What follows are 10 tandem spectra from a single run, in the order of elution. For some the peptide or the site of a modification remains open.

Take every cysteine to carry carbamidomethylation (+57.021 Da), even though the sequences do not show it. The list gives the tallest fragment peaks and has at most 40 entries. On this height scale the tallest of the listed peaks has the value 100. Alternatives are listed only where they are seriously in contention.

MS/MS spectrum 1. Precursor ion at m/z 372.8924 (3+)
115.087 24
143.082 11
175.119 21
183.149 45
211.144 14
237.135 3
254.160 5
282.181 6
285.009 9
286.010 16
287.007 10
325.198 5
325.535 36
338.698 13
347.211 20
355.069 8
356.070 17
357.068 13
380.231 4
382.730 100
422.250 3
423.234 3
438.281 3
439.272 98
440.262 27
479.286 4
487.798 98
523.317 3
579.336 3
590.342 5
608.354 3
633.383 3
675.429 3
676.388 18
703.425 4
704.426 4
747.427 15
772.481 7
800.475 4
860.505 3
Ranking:
  AAPIAPRPPAR: confident
Chemical formula: C50H85N17O12 | Precursor mass error: -0.9 ppm | Matched intensity: 84% | Bond coverage: 7 of 10
Labelled peaks: y1 +R = 175.119 | y4 +PPA = 440.262 | y6++ +PR = 347.211 | y7++ +A = 382.730 | y8++ +I = 439.272 | y9++ +P = 487.798 | y9+++ = 325.535 | y10++ +A = 523.317 | b2 +AA = 143.082 | y3-H2O = 325.198 | y4-H2O = 422.250 | y4-NH3 = 423.234 | y5-NH3 = 579.336 | y6-NH3 = 676.388 | y6-NH3++ = 338.698 | y7-NH3 = 747.427 | y8-NH3 = 860.505 | y9-NH3++ = 479.286 | a2 = 115.087 | internal PI-CO = 183.149 | internal PI = 211.144 | internal PR = 254.160 | internal API = 282.181 | internal IAPR = 438.281

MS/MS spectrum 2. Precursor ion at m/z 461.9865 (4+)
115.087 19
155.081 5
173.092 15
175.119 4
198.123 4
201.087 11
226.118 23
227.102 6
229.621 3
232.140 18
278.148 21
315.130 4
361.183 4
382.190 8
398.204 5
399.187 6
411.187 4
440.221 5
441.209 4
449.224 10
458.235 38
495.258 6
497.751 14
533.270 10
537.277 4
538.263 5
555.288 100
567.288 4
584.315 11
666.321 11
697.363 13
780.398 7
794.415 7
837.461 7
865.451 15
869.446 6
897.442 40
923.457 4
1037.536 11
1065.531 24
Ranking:
  AENLRPSEPAPQPPEGR: confident
Chemical formula: C78H125N25O27 | Precursor mass error: -0.4 ppm | Matched intensity: 83% | Bond coverage: 11 of 16
Labelled peaks: y1 +R = 175.119 | y2 +G = 232.140 | y3 +E = 361.183 | y4 +P = 458.235 | y4++ = 229.621 | y5 +P = 555.288 | y5++ = 278.148 | y7 +PQ = 780.398 | b2 +AE = 201.087 | b3 +N = 315.130 | b5 +LR = 584.315 | b8 +PSE = 897.442 | b8++ = 449.224 | b9++ +P = 497.751 | b10 +A = 1065.531 | b10++ = 533.270 | y4-H2O = 440.221 | y4-NH3 = 441.209 | y5-H2O = 537.277 | y5-NH3 = 538.263 | y6-NH3 = 666.321 | y7-NH3++ = 382.190 | b4-NH3 = 411.187 | b5-NH3 = 567.288 | a2 = 173.092 | a8 = 869.446 | a10 = 1037.536 | internal PQ-CO = 198.123 | internal PQ = 226.118 | internal EP = 227.102

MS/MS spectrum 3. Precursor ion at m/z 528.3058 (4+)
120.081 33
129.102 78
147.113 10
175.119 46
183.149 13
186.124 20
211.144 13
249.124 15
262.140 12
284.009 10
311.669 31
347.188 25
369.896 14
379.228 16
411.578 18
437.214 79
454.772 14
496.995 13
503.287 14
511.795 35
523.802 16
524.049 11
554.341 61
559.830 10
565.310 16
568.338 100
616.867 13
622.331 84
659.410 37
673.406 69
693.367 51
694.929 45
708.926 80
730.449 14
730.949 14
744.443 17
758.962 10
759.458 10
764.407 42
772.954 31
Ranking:
  VKVRPGRDNIPLAAGKFDR isolated at M+1: fairly confident
Chemical formula: C93H157N31O25 | Matched intensity: 71% | Bond coverage: 10 of 18
Labelled peaks: y1 +R = 175.119 | y3 +FD = 437.214 | y4 +K = 565.310 | y5 +G = 622.331 | y5++ = 311.669 | y6 +A = 693.367 | y6++ = 347.188 | y7 +A = 764.407 | b8++ = 454.772 | b9++ +N = 511.795 | b10++ +I = 568.338 | b10+++ = 379.228 | b11++ +P = 616.867 | b11+++ = 411.578 | b12++ +L = 673.406 | b13++ +A = 708.926 | b14++ +A = 744.443 | b15++ +G = 772.954 | b2-NH3 = 211.144 | b9-NH3++ = 503.287 | b10-NH3++ = 559.830 | parent-NH3++++ = 523.802 | internal GK = 186.124 | Imm-F = 120.081 | parent-NH3++++ 13C = 524.049

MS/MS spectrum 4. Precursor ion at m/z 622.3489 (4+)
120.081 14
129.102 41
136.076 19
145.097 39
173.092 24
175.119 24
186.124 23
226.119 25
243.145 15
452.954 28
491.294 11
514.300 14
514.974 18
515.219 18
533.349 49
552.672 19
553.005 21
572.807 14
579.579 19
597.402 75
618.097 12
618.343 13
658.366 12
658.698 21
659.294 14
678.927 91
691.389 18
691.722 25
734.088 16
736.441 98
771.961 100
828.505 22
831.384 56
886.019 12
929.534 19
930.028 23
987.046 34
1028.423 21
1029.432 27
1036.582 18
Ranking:
  TANKVDSDLADYKLRAQPLLVR: confident
Chemical formula: C109H184N32O34 | Precursor mass error: +0.5 ppm | Matched intensity: 77% | Bond coverage: 12 of 21
Labelled peaks: y1 +R = 175.119 | y9++ = 533.349 | y11++ +YK = 678.927 | y11+++ = 452.954 | y12++ +D = 736.441 | y12+++ = 491.294 | y13++ +A = 771.961 | y13+++ = 514.974 | y14++ +L = 828.505 | y14+++ = 552.672 | y15++ +D = 886.019 | y16++ +S = 929.534 | y17++ +D = 987.046 | y17+++ = 658.366 | y18++ +V = 1036.582 | y18+++ = 691.389 | y19+++ +K = 734.088 | b2 +TA = 173.092 | b5 +NKV = 514.300 | b8 +DSD = 831.384 | a2 = 145.097 | parent-NH3++++ = 618.097 | internal QP = 226.119 | internal NK = 243.145 | Imm-Y = 136.076 | y14+++ 13C = 553.005 | parent-NH3++++ 13C = 618.343 | y17+++ 13C = 658.698 | y18+++ 13C = 691.722 | y16++ 13C = 930.028

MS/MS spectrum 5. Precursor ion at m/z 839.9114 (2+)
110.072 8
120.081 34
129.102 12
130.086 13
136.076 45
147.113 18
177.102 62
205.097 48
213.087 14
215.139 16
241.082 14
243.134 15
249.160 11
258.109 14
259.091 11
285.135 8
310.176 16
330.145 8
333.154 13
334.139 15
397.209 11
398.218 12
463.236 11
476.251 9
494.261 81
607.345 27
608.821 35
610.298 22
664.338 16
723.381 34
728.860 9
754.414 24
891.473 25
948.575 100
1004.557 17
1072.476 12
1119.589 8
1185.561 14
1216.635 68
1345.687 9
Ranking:
  GFQ[Deamidated]EPDIHFLPSYK: confident
Chemical formula: C80H111N17O23 | Precursor mass error: +2.6 ppm | Matched intensity: 80% | Bond coverage: 12 of 13
Labelled peaks: y1 +K = 147.113 | y2 +Y = 310.176 | y3 +S = 397.209 | y4 +P = 494.261 | y5 +L = 607.345 | y6 +F = 754.414 | y7 +H = 891.473 | y8 +I = 1004.557 | y9 +D = 1119.589 | y10 +P = 1216.635 | y10++ = 608.821 | y11 +E = 1345.687 | b2 +GF = 205.097 | b3 +Q[Deamidated] = 334.139 | b9 = 1072.476 | b10 +L = 1185.561 | y1-H2O = 129.102 | y1-NH3 = 130.086 | y4-H2O = 476.251 | y11-H2O++ = 664.338 | y12-H2O++ = 728.860 | a2 = 177.102 | internal PD = 213.087 | internal Q[Deamidated]E-H2O = 241.082 | internal Q[Deamidated]E = 259.091 | internal HF = 285.135 | internal IHF = 398.218 | internal PDIHF = 610.298 | internal PDIHFL = 723.381 | Imm-H = 110.072 | Imm-F = 120.081 | Imm-Y = 136.076

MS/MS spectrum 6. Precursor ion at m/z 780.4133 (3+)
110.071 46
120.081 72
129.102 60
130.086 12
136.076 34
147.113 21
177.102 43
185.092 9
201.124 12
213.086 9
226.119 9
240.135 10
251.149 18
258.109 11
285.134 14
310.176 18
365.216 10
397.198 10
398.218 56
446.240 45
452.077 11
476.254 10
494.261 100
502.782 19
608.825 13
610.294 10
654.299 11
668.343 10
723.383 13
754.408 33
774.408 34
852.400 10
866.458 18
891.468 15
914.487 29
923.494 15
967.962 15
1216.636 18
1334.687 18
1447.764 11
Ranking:
  KGSIFKGFQEPDIHFLPSYK isolated at M+1: fairly confident
Chemical formula: C112H164N26O29 | Matched intensity: 82% | Bond coverage: 8 of 19
Labelled peaks: y1 +K = 147.113 | y2 +Y = 310.176 | y4 +PS = 494.261 | y6 +FL = 754.408 | y7 +H = 891.468 | y7++ = 446.240 | y8++ +I = 502.782 | y10 +PD = 1216.636 | y10++ = 608.825 | b12 = 1334.687 | b13 +I = 1447.764 | b15++ +HF = 866.458 | y1-H2O = 129.102 | y1-NH3 = 130.086 | y4-H2O = 476.254 | b16-NH3++ = 914.487 | parent-NH3+++ = 774.408 | internal PS = 185.092 | internal SI = 201.124 | internal PD = 213.086 | internal IH = 251.149 | internal QE = 258.109 | internal HF = 285.134 | internal IHF = 398.218 | internal PDIHFL = 723.383 | Imm-H = 110.071 | Imm-F = 120.081 | Imm-Y = 136.076

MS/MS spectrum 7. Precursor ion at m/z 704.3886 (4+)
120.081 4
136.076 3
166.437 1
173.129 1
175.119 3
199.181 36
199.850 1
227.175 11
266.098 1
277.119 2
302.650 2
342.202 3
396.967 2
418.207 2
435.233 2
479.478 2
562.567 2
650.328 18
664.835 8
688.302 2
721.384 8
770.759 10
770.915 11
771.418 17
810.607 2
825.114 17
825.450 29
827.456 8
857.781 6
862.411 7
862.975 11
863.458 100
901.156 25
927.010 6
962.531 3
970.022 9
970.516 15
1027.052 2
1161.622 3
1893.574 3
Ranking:
  LLDYTRTVQALVLPRNVPDTNPYR: confident
Chemical formula: C126H204N36O37 | Precursor mass error: +2.3 ppm | Matched intensity: 86% | Bond coverage: 16 of 23
Labelled peaks: y1 +R = 175.119 | y3 +PY = 435.233 | y5 +TN = 650.328 | y7 +PD = 862.411 | y11++ = 664.835 | y12++ +L = 721.384 | y13++ +V = 770.915 | y14++ +L = 827.456 | y15++ +A = 862.975 | y16++ +Q = 927.010 | y18++ +TV = 1027.052 | y20+++ +TR = 770.759 | y21+++ +Y = 825.114 | y23+++ +LD = 901.156 | b2 +LL = 227.175 | b3 +D = 342.202 | b7 = 863.458 | b8 +V = 962.531 | b10 +QA = 1161.622 | y3-NH3 = 418.207 | a2 = 199.181 | Imm-Y = 136.076 | y13++ 13C = 771.418 | y21+++ 13C = 825.450

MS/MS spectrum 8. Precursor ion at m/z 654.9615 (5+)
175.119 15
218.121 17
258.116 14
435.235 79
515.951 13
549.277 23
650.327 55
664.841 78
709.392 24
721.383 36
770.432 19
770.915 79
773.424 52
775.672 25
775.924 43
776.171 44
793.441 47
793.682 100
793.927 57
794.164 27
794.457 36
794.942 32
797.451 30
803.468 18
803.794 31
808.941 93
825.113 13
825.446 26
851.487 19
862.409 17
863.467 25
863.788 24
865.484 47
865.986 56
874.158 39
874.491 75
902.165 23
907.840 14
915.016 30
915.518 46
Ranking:
  VAERLLDYTRTVQALVLPRNVPDTNPYR isolated at M+1: fairly confident
Chemical formula: C145H237N43O43 | Matched intensity: 65% | Bond coverage: 13 of 27
Labelled peaks: y1 +R = 175.119 | y3 +PY = 435.235 | y3++ = 218.121 | y4 +N = 549.277 | y5 +T = 650.327 | y7 +PD = 862.409 | y11++ = 664.841 | y12++ +L = 721.383 | y13++ +V = 770.915 | y21+++ = 825.113 | b7 = 797.451 | b12++ = 709.392 | b13++ +Q = 773.424 | b13+++ = 515.951 | b14++ +A = 808.941 | b15++ +L = 865.484 | b16++ +V = 915.016 | b20+++ = 770.432 | b21+++ +V = 803.468 | b23+++ +PD = 874.158 | b24+++ +T = 907.840 | y21+++ 13C = 825.446 | b15++ 13C = 865.986 | b23+++ 13C = 874.491 | b16++ 13C = 915.518

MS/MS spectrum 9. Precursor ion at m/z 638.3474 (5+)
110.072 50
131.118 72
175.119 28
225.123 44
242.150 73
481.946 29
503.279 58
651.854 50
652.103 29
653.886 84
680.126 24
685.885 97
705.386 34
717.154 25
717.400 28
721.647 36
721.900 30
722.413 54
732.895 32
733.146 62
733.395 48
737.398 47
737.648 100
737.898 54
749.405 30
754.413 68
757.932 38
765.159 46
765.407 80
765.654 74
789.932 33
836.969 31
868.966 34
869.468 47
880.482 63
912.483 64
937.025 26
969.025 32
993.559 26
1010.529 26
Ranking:
  LQETLGPHYVLLSSAAHGVLYM[Oxidation]SLFIRR: fairly confident
Chemical formula: C146H231N39O39S | Precursor mass error: -0.2 ppm | Matched intensity: 48% | Bond coverage: 8 of 27
Labelled peaks: y1 +R = 175.119 | y11++ = 685.885 | y12++ +H = 754.413 | y12+++ = 503.279 | y13++ +A = 789.932 | y15++ +SA = 868.966 | y16++ +S = 912.483 | y17++ +L = 969.025 | b2 +LQ = 242.150 | y11-CH4SO++ = 653.886 | y12-CH4SO++ = 722.413 | y13-CH4SO++ = 757.932 | y15-CH4SO++ = 836.969 | y16-CH4SO++ = 880.482 | y17-CH4SO++ = 937.025 | b2-NH3 = 225.123 | Imm-H = 110.072 | y15++ 13C = 869.468

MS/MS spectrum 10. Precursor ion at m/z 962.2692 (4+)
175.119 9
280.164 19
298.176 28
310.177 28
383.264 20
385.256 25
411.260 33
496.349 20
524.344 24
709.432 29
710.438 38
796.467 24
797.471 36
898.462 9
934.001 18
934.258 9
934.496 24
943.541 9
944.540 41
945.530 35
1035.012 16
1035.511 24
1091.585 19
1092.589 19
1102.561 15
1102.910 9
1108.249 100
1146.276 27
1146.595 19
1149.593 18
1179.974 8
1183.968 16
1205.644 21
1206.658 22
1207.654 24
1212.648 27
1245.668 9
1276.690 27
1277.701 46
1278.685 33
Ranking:
  LPSLLPPRPPPALSLDIASDSLRTANKVDSDLADYK: tentative
Labelled peaks: y2 +YK = 310.177 | y16++ = 898.462 | y19++ +ASD = 1035.012 | y31+++ = 1108.249 | y34+++ +SLL = 1212.648 | y35++++ +P = 934.001 | b3 +LPS = 298.176 | b4 +L = 411.260 | b5 +L = 524.344 | b3-H2O = 280.164 | a4 = 383.264 | a5 = 496.349 | y35++++ 13C = 934.258 | y19++ 13C = 1035.511

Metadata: Source organism: Homo sapiens. Enzyme used for proteolysis: trypsin. The method of fragmentation was HCD.